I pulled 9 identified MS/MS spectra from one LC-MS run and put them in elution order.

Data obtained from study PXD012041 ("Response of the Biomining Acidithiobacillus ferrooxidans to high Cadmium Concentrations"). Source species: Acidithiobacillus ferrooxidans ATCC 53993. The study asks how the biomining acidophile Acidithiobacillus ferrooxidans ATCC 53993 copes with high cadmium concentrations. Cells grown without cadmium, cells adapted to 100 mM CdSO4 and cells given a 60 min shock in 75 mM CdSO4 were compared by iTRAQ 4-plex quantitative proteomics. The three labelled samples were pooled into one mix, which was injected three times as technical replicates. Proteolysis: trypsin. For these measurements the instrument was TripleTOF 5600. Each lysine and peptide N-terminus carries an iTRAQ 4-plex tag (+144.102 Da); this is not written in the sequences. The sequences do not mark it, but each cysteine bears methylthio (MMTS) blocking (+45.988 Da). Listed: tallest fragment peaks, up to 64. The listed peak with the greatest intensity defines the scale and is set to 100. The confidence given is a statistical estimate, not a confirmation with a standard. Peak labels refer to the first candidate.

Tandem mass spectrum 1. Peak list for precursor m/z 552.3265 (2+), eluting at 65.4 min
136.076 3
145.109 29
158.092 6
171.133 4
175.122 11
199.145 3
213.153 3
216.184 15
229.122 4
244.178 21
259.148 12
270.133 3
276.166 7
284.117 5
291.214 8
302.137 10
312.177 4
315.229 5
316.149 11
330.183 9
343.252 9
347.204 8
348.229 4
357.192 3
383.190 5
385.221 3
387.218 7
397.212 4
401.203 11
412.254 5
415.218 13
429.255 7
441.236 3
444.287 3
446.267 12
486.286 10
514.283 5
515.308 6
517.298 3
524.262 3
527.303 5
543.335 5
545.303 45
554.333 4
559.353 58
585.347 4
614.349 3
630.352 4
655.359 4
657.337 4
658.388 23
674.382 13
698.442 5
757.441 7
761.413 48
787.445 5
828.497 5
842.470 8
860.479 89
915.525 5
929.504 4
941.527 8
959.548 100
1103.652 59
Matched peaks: {"y1 +R": 175.122, "y2 +T": 276.166, "y3 +A": 347.204, "y4 +V": 446.267, "y5 +L": 559.353, "y6 +D": 674.382, "y7 +S": 761.413, "y8 +V": 860.479, "b1 +V": 244.178, "b2 +V": 343.252, "b4 +SD": 545.303, "b5 +L": 658.388, "b7 +VA": 828.497, "y1-NH3": 158.092, "y3-NH3": 330.183, "y8-H2O": 842.470, "b4-H2O": 527.303, "a1": 216.184, "precursor-H2O++": 543.335, "precursor": 1103.652, "internal VSD": 302.137, "internal SDL": 316.149, "internal VSDL": 415.218, "intact tag": 145.109}
Possible identities:
1. VVSDLVATR (99%)
Observed mass: 1102.638 Da

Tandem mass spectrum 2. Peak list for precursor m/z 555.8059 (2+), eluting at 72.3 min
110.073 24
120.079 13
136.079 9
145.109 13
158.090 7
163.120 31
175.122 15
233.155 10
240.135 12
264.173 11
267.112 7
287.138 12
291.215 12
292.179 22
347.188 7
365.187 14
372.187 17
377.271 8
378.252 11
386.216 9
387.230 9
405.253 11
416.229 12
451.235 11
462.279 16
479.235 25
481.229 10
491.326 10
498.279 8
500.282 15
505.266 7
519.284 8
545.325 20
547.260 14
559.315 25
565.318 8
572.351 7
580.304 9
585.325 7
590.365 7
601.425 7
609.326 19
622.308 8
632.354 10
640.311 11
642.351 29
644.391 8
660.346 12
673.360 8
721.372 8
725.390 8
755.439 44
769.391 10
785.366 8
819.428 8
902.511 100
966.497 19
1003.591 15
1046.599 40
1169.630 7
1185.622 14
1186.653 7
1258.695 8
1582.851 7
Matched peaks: {"y1 +R": 175.122, "y7": 819.428, "b1 +F": 292.179, "b3 +IG": 462.279, "b4 +M[Oxidation]": 609.326, "y1-NH3": 158.090, "y2-NH3": 287.138, "y7-CH4SO": 755.439, "b4-CH4SO": 545.325, "b5-CH4SO": 644.391, "a2": 377.271, "imm F": 120.079, "intact tag": 145.109}
Possible identities:
1. FIGM[Oxidation]VVER (90%)
Observed mass: 1109.597 Da

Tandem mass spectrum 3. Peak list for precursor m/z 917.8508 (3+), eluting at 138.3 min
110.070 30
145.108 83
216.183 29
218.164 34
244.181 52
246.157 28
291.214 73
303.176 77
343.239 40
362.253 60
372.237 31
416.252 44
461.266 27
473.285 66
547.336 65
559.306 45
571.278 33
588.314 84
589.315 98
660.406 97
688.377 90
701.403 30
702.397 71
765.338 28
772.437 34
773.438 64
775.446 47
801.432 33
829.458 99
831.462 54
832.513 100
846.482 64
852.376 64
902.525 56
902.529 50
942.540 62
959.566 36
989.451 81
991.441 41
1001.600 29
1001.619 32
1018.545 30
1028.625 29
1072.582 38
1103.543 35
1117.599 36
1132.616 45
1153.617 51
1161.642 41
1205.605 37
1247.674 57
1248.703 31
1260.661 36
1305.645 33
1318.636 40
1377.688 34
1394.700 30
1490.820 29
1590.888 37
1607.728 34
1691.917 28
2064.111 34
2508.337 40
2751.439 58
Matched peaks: {"y1 +K": 291.214, "y2 +A": 362.253, "y4 +GQ": 547.336, "y5 +L": 660.406, "y6 +D": 775.446, "y7 +A": 846.482, "y8 +L": 959.566, "y10 +TT": 1161.642, "y11 +S": 1248.703, "y13 +LE": 1490.820, "y21": 2508.337, "b1 +V": 244.181, "b5": 688.377, "b6 +I": 801.432, "b12": 1590.888, "b13 +T": 1691.917, "y3-NH3": 473.285, "y7-NH3": 829.458, "y8-NH3": 942.540, "a1": 216.183, "internal GMK": 461.266, "intact tag": 145.108}
Possible identities:
1. VVSEEIGMKLESTTLADLGQAK (99%)
Observed mass: 2750.531 Da

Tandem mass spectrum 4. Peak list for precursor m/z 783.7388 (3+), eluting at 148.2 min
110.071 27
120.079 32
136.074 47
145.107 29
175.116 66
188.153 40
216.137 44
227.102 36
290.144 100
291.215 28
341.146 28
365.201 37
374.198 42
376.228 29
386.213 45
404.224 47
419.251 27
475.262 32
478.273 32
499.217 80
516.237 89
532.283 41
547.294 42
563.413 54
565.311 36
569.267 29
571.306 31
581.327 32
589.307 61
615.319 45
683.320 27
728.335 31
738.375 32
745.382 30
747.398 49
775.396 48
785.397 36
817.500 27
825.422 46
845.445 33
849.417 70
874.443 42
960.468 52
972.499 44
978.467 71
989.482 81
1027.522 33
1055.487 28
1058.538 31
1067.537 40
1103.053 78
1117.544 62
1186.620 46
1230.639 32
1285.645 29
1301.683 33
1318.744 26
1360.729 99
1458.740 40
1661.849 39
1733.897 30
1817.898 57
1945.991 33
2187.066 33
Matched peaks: {"y1 +R": 175.116, "y2 +D": 290.144, "y4 +PE": 516.237, "y5 +V": 615.319, "y7 +SF": 849.417, "y8 +E": 978.467, "y11 +LLR": 1360.729, "y12++ +D": 738.375, "y15 +GWV": 1817.898, "y16 +Q": 1945.991, "y18++ +ST": 1067.537, "b3 +AST": 404.224, "b4 +Q": 532.283, "b5 +G": 589.307, "b6 +W": 775.396, "b7 +V": 874.443, "b8 +D": 989.482, "y4-NH3": 499.217, "y9-NH3": 1117.544, "y12-NH3": 1458.740, "y18-H2O++": 1058.538, "b3-H2O": 386.213, "b5-H2O": 571.306, "b13-H2O++": 785.397, "a1": 188.153, "a3": 376.228, "internal PE": 227.102, "imm F": 120.079}
Possible identities:
1. ASTQGWVDLLRESFVPEDR (99%)
Observed mass: 2348.195 Da

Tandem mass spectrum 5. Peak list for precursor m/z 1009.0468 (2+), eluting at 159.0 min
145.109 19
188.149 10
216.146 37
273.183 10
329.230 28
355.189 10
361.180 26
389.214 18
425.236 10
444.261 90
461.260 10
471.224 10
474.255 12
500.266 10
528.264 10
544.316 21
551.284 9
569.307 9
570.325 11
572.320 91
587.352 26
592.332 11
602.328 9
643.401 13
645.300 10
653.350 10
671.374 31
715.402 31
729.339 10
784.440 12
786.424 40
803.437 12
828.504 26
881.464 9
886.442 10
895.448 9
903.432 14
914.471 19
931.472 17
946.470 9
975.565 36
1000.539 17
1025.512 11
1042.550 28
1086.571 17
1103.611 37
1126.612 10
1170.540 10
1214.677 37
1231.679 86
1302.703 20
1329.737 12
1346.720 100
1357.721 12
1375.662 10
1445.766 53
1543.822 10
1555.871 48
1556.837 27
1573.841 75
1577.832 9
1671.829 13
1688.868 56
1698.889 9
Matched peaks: {"y3 +GER": 361.180, "y5 +LL": 587.352, "y6 +Q": 715.402, "y7 +L": 828.504, "y8 +F": 975.565, "y9 +Q": 1103.611, "y10 +Q": 1231.679, "y11 +D": 1346.720, "y12 +V": 1445.766, "y13 +Q": 1573.841, "y14 +D": 1688.868, "b1 +A": 216.146, "b2 +I": 329.230, "b3 +D": 444.261, "b4 +Q": 572.320, "b5 +V": 671.374, "b6 +D": 786.424, "b7 +Q": 914.471, "b10 +QFL": 1302.703, "b12 +QL": 1543.822, "y5-NH3": 570.325, "y10-NH3": 1214.677, "y13-NH3": 1556.837, "y14-NH3": 1671.829, "b8-NH3": 1025.512, "a1": 188.149, "precursor-NH3++": 1000.539, "internal QVDQ": 471.224, "intact tag": 145.109}
Possible identities:
1. AIDQVDQQFLQLLGER (99%)
Observed mass: 2016.079 Da

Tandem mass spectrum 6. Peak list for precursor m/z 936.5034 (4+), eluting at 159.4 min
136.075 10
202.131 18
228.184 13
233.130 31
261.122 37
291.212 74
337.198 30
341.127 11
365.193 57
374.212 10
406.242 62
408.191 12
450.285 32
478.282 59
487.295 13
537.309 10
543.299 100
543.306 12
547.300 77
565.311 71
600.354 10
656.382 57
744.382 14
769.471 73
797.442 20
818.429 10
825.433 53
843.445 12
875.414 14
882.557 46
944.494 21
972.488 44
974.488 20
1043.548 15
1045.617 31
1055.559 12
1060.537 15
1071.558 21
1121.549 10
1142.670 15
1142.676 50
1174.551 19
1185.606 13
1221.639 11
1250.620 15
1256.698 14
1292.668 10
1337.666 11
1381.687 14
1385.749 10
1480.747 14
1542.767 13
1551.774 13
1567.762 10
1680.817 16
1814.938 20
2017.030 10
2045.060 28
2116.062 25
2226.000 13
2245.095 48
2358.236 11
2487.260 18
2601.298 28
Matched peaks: {"y1 +K": 291.212, "y2 +D": 406.242, "y3 +H": 543.299, "y4 +L": 656.382, "y5 +L": 769.471, "y6 +I": 882.557, "y7 +Y": 1045.617, "y8 +P": 1142.670, "y9 +N": 1256.698, "y10 +E": 1385.749, "b1 +G": 202.131, "b2 +Y": 365.193, "b3 +L": 478.282, "b4 +S": 565.311, "b6 +PY": 825.433, "b7 +F": 972.488, "b8 +V": 1071.558, "b9 +N": 1185.606, "b13": 1814.938, "b15 +MV": 2045.060, "b16 +A": 2116.062, "b17 +E": 2245.095, "b18 +L": 2358.236, "b19 +E": 2487.260, "b20 +N": 2601.298, "b4-H2O": 547.300, "a2": 337.198, "a3": 450.285, "a7": 944.494, "internal PY-CO": 233.130, "internal PY": 261.122, "internal PYF": 408.191, "internal PYIL": 487.295, "imm Y": 136.075}
Possible identities:
1. GYLSPYFVNNQDKMVAELENPYILLHDK (99%)
Observed mass: 3741.984 Da

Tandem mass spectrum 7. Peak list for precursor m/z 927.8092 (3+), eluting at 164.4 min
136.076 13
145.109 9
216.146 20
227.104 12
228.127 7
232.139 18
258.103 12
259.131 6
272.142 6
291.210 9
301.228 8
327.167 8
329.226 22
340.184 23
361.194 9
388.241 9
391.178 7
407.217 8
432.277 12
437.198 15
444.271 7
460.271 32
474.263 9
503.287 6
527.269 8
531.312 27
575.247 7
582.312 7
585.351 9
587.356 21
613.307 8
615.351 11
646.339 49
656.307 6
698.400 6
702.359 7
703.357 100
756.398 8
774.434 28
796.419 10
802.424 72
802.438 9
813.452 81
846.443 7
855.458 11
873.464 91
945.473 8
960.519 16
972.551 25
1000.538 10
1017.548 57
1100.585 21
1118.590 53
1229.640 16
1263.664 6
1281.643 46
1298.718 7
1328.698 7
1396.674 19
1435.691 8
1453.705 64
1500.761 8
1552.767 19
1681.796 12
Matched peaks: {"y2 +GR": 232.139, "y4 +LE": 474.263, "y5 +L": 587.356, "y7 +PE": 813.452, "y8 +F": 960.519, "y9 +G": 1017.548, "y10 +T": 1118.590, "y11 +Y": 1281.643, "y12 +D": 1396.674, "y13 +G": 1453.705, "y14 +V": 1552.767, "y15 +E": 1681.796, "b1 +A": 216.146, "b2 +L": 329.226, "b3 +M": 460.271, "b4 +A": 531.312, "b5 +D": 646.339, "b6 +G": 703.357, "b7 +V": 802.424, "b8 +A": 873.464, "b10 +VQ": 1100.585, "b11 +E": 1229.640, "b12 +V": 1328.698, "b14 +GD": 1500.761, "y7-NH3": 796.419, "y13-H2O": 1435.691, "b8-H2O": 855.458, "a3": 432.277, "a7": 774.434, "internal PE": 227.104, "internal PEL": 340.184, "internal PELLE": 582.312, "imm Y": 136.076, "intact tag": 145.109}
Possible identities:
1. ALMADGVAVQEVGDYTGFPELLEGR (99%)
Observed mass: 2780.406 Da

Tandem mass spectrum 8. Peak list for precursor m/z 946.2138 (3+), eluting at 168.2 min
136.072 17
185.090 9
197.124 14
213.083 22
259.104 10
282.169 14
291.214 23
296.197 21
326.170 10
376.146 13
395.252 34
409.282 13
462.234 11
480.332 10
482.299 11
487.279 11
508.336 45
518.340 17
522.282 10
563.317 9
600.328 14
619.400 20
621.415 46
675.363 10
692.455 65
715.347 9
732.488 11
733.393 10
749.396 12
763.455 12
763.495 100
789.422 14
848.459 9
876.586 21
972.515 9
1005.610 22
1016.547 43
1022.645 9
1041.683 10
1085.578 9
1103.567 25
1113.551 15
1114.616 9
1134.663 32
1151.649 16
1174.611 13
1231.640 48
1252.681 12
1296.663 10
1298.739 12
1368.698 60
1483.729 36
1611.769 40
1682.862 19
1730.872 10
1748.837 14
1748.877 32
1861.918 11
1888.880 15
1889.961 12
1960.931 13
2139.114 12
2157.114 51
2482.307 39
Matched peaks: {"y1 +K": 291.214, "y5": 619.400, "y6 +I": 732.488, "y9 +PVI": 1041.683, "b7": 1151.649, "b8 +F": 1298.739, "b12": 1682.862, "b6-NH3": 1005.610}
Possible identities:
1. ELLSKYEFPGDDIPVIIGSALK (90%)
Observed mass: 2835.620 Da

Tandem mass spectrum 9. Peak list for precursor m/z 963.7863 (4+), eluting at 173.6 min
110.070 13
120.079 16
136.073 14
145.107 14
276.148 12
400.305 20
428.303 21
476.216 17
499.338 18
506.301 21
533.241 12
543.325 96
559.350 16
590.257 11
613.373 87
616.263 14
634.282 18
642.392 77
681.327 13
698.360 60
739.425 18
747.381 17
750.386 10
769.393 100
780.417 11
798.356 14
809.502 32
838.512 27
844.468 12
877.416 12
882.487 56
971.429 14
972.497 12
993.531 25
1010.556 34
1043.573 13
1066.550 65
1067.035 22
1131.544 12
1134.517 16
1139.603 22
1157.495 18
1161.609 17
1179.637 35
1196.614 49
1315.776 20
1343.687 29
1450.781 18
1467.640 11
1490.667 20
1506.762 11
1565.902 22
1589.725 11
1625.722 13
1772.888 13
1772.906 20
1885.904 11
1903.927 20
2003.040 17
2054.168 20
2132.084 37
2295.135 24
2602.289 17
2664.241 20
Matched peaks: {"y5": 559.350, "y10": 1043.573, "y11 +K": 1315.776, "y13 +HL": 1565.902, "y17": 2054.168, "b3 +LLG": 428.303, "b4 +A": 499.338, "b5 +N": 613.373, "b7 +PV": 809.502, "a3": 400.305, "imm H": 110.070, "imm F": 120.079, "imm Y": 136.073, "intact tag": 145.107}
Possible identities:
1. LLGANPVIVGTAGQDFTPYLDHLKAQGLDTGLLR (90%)
Observed mass: 3851.116 Da